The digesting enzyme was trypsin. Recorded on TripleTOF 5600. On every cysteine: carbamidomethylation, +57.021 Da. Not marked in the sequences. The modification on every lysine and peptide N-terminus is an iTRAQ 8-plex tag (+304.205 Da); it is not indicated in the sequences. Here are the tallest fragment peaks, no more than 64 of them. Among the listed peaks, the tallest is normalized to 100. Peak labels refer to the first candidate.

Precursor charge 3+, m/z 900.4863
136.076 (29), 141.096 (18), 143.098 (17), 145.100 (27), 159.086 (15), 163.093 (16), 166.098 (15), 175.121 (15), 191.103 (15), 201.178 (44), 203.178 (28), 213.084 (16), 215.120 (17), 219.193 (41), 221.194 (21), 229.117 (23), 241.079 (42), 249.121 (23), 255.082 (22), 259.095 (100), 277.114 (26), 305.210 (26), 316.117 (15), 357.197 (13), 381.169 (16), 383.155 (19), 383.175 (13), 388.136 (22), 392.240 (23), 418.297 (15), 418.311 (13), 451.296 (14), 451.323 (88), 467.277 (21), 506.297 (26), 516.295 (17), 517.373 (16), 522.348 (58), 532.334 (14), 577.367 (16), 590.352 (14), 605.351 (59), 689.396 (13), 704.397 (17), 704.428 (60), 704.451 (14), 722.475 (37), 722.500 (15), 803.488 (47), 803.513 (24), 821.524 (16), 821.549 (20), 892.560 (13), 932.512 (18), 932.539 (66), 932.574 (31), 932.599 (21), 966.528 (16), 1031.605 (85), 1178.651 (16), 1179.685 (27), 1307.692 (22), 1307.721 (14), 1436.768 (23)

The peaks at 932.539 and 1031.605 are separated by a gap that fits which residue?
The step is 99.066; valine (V) has residue mass 99.068 and matches it.

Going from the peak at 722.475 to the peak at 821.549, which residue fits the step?
The distance between the peaks is 99.074, which fits the residue mass of valine (V), 99.068.

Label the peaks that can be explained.
y1 at 451.323, y2 at 522.348, y4 at 722.475, y5 at 821.549, y6 at 892.560, b1 at 392.240, b2 at 506.297, b3 at 605.351, b4 at 704.428, b5 at 803.488, b6 at 932.539, b7 at 1031.605, b8 at 1178.651, b9 at 1307.721, b10 at 1436.768, y4-H2O at 704.451, a3 at 577.367, int. EEE at 388.136

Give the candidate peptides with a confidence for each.
SNVVVEVFEEEELAVSLAK
Estimated confidence: 99%

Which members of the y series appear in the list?
y1, y2, y4, y5 and y6.